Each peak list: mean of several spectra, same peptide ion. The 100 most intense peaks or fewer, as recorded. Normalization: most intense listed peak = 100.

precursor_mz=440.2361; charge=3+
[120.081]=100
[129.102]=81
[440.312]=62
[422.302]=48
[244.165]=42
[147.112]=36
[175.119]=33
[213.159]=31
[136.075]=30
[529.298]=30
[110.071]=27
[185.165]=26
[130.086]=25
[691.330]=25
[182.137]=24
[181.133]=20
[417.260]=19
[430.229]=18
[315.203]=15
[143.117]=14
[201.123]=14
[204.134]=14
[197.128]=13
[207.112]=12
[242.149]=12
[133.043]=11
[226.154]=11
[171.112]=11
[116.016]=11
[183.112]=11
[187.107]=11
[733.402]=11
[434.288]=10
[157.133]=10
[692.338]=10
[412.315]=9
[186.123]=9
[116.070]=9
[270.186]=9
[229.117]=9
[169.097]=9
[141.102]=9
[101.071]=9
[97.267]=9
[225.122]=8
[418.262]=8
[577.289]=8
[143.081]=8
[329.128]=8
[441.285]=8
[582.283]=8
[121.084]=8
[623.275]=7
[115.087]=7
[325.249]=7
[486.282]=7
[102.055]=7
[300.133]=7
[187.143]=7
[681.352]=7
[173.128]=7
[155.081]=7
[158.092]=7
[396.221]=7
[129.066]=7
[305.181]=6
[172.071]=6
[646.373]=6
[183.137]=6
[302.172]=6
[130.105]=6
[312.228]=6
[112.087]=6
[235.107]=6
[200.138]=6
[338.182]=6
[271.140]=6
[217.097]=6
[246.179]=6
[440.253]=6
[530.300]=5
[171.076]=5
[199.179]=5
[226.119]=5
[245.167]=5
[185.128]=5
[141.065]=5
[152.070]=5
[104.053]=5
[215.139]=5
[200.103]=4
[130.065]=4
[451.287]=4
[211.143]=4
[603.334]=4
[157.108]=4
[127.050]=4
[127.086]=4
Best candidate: RIFC(+57.02)NVVDAPK
Conf.: secure
Other candidates: n/a
Modifications: carbamidomethylation on C4; Elemental formula: C58H95N17O16S; Matched intensity: 37%; Residues the ladder does not order: R1-F3
What each peak is: y1 147.112, y2 244.165, y3 315.203, y4 430.229, y5 529.298, b3 417.260, b4 577.289, b5 691.330, y1-H2O 129.102, y1-NH3 130.086, y2-H2O 226.154, b2-NH3²⁺ 127.086, imm R-NH3 112.087, imm F 120.081, imm C(cam) 133.043, imm F 13C 121.084, y1-H2O 13C 130.105, y2 13C 245.167, b3 13C 418.262, y5 13C 530.300, b5 13C 692.338

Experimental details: Organism of origin: Escherichia coli. The fragmentation method was HCD.